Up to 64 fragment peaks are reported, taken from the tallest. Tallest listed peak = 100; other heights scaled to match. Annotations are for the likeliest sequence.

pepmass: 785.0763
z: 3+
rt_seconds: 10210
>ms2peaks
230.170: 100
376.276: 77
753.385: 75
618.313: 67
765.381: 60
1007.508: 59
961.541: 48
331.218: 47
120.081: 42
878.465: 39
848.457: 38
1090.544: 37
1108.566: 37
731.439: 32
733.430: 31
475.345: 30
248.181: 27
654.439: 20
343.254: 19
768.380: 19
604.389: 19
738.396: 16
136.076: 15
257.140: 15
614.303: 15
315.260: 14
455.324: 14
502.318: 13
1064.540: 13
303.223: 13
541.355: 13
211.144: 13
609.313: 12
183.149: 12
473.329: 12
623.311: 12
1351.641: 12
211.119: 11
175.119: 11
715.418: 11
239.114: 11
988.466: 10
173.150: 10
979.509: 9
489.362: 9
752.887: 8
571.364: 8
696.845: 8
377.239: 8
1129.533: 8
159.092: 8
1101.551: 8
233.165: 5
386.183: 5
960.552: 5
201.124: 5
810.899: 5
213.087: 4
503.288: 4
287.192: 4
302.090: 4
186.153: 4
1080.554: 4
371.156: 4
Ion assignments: {"y1 +K(tmt)": 376.276, "y2 +V": 475.345, "y3 +E": 604.389, "y4 +E": 733.430, "y5 +D": 848.457, "y6 +L": 961.541, "b1 +(tmt)-L": 343.254, "b2 +C(cam)": 503.288, "b3 +D": 618.313, "b4 +F": 765.381, "b5 +L": 878.465, "b6 +E": 1007.508, "b7 +T": 1108.566, "b8++ +H": 623.311, "b9++ +F": 696.845, "b10++ +L": 753.385, "b11++ +D": 810.899, "y4-H2O": 715.418, "b7-H2O": 1090.544, "b8-H2O++": 614.303, "a1": 315.260, "a6": 979.509, "a7": 1080.554, "int. TH-CO": 211.119, "int. TH": 239.114, "int. THF": 386.183, "immonium F": 120.081, "cleaved tag": 230.170}
Top candidate: (tmt)-LC(cam)DFLETHFLDEEVK(tmt)
Probability: 99%
Mods: a TMT 6/10/11-plex tag on the N-terminus, carbamidomethylation on C2 and a TMT 6/10/11-plex tag on K15
Molecular formula: C101[13C]8H167N21[15N]2O32S
Precursor mass error: -0.3 ppm
Explained intensity: 67%
Bond coverage: 14 of 14
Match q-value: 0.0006
Protein match: Ferritin light chain (FTL, P02792)
Residues: 126-140
Species: Homo sapiens
Precursor neutral mass: 2352.207 Da
Order taken from the database: none

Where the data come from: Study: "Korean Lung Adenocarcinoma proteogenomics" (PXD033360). The sample material stems from Homo sapiens. Sample conditions: material: lung tissue; clinical group: never-smoker lung adenocarcinoma without EGFR or ALK alteration; extract: tryptic peptides, high-pH reversed-phase fraction, global proteome; fraction: 15. The sample was digested using trypsin. Spectra from Q Exactive, fragmentation method HCD.